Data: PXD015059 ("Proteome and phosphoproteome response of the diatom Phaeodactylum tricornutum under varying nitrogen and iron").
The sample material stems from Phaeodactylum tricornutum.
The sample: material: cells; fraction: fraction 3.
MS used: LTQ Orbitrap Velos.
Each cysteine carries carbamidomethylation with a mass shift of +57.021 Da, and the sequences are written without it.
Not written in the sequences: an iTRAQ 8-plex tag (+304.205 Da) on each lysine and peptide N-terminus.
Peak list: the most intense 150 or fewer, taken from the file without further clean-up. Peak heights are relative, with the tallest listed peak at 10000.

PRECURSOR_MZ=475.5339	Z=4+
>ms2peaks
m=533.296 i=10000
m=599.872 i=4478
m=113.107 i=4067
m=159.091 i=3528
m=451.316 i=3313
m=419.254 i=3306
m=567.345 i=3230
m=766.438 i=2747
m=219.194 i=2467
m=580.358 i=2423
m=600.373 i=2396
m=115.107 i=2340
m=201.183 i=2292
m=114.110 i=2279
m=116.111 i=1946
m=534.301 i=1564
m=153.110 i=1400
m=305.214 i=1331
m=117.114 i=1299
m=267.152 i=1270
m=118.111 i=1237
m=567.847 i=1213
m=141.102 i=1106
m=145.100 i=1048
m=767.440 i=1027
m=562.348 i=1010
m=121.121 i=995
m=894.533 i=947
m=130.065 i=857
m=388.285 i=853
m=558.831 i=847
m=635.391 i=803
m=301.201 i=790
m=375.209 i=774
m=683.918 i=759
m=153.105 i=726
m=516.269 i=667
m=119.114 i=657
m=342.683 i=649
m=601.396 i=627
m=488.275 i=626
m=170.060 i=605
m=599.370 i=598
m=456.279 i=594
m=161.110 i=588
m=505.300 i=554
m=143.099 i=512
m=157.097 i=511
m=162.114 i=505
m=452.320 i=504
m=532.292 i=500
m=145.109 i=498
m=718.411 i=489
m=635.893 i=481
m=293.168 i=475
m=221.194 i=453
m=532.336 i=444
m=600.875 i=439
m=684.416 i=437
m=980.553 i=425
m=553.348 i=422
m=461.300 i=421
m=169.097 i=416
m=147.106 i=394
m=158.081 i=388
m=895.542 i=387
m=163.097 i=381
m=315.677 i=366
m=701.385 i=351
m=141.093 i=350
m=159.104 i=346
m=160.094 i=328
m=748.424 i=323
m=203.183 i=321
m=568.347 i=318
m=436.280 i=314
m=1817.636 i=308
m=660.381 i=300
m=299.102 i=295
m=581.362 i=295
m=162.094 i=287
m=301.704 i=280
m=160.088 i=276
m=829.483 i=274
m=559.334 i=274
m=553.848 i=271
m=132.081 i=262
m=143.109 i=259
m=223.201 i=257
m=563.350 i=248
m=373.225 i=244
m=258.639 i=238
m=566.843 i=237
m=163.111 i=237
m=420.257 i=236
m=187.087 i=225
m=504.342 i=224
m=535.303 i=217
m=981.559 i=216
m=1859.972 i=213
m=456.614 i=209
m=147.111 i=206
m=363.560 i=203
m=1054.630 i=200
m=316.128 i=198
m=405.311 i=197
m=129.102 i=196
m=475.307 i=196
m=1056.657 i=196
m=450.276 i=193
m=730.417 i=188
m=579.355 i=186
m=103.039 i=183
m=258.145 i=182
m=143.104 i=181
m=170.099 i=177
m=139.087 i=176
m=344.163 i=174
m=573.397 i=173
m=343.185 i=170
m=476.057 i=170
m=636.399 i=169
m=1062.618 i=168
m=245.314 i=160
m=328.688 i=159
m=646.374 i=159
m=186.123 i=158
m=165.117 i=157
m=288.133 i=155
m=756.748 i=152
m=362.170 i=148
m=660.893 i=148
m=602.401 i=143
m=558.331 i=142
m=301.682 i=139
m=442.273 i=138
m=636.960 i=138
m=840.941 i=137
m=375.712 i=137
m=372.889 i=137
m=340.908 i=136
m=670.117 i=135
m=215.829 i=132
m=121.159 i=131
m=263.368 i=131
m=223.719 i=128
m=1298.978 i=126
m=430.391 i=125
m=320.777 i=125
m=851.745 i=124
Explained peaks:
mz,ion
113.107,reporter
114.110,reporter
115.107,reporter
116.111,reporter
117.114,reporter
118.111,reporter
119.114,reporter
121.121,reporter
141.102,internal-PA-28
159.091,imm(W)
160.094,imm(W) isotope
169.097,internal-PA
288.133,internal-WE-28
305.214,whole tag
316.128,internal-WE
375.209,y3-17^2+
375.712,y3-17^2+ isotope
419.254,b1
420.257,b1 isotope
451.316,y1
452.320,y1 isotope
456.279,y6^3+
456.614,y6^3+ isotope
504.342,internal-AK
505.300,a2
516.269,b2-17
533.296,b2
534.301,b2 isotope
535.303,b2 2nd isotope
558.831,b5-17^2+
559.334,b5-17^2+ isotope
562.348,y2-18
563.350,y2-18 isotope
567.345,b5^2+
567.847,b5^2+ isotope
568.347,b5^2+ 2nd isotope
580.358,y2
581.362,y2 isotope
599.872,y4^2+
600.373,y4^2+ isotope
600.875,y4^2+ 2nd isotope
601.396,internal-PAK
602.401,internal-PAK isotope
635.391,y5^2+
635.893,y5^2+ isotope
636.399,y5^2+ 2nd isotope
660.381,b6^2+
660.893,b6^2+ isotope
683.918,y6^2+
684.416,y6^2+ isotope
701.385,b4
748.424,y3-18
766.438,y3
767.440,y3 isotope
Potential peptides: {"NNPAKWEK": "99%"}
PTMs: only the fixed ones; Elemental formula: C65[13C]21H139N22[15N]3O22; Share of listed intensity explained: 66%; Bond coverage: 7 of 7; Precursor neutral mass: 1898.106 Da